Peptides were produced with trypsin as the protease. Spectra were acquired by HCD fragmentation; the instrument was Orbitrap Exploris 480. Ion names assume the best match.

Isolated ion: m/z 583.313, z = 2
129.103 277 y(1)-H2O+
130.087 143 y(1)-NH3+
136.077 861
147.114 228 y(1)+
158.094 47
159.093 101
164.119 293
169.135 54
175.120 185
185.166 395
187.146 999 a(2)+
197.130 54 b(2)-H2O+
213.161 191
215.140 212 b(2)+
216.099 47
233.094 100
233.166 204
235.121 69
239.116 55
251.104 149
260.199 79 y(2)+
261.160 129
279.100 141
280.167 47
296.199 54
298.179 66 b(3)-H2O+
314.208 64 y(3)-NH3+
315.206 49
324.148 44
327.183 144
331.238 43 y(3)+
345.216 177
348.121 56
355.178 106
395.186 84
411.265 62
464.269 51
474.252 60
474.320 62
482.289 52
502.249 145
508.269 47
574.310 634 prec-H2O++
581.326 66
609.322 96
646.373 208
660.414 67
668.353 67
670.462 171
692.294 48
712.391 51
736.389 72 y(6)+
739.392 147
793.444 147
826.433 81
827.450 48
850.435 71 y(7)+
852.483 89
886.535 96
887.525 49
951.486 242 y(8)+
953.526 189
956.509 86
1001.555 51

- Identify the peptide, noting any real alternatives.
  * TITNFEEAIK, almost certain, 99%

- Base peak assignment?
  You are looking at a(2)+ at m/z 187.146, which corresponds to the first 2 residues (TI), charge 1+, minus CO.

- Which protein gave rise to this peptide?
  Leprecan-like alpha-helical domain-containing protein (A0A8R2DP18), residues 207 to 216.

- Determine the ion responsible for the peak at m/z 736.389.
  Peak at m/z 736.389, assigned y(6)+: the last 6 residues (FEEAIK), charge 1+.